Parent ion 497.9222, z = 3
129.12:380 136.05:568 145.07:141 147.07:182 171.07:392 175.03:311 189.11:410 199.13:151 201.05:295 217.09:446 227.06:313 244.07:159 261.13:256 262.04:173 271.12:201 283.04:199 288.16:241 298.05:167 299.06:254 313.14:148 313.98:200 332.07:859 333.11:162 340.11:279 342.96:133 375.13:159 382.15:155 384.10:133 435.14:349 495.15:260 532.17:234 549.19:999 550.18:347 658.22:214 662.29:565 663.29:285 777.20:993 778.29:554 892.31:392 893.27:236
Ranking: not identified

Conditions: The sample was prepared from Mus musculus. Data acquired on Orbitrap Fusion Lumos. Fragment masses are of low resolution, good to about 0.5 m/z.